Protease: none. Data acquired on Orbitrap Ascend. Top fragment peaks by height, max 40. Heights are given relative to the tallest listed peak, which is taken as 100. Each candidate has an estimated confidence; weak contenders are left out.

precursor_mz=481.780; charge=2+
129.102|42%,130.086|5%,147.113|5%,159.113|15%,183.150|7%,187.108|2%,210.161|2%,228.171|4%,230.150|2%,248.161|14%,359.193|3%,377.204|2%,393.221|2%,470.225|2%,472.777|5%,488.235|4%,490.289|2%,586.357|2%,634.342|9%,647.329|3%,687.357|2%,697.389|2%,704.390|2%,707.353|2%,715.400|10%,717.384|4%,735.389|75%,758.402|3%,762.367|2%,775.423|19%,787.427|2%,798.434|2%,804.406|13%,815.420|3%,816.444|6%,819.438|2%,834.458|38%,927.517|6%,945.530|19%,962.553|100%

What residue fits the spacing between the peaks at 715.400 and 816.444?
The gap equals 101.044 and corresponds to threonine (T), which has a residue mass of 101.048.

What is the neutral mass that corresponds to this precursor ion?
Mass (neutral) 961.545 Da, computed as (m/z − 1.00728) × 2.

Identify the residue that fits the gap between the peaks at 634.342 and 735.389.
The difference is 101.047, which corresponds to threonine (T), residue mass 101.048.

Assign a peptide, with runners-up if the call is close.
- KVTGSLETK | firm

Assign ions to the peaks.
962.553 (prec) | 735.389 (y_7) | 129.102 (y_1-H2O) | 834.458 (y_8) | 248.161 (y_2) | 715.400 (b_7) | 634.342 (y_6) | 816.444 (b_8) | 147.113 (y_1) | 130.086 (y_1-NH3) | 472.777 (prec-H2O^2) | 717.384 (y_7-H2O) | 228.171 (b_2) | 359.193 (y_3-H2O) | 230.150 (y_2-H2O) | 798.434 (b_8-H2O) | 377.204 (y_3) | 490.289 (y_4) | 586.357 (b_6) | 697.389 (b_7-H2O) | 210.161 (b_2-H2O)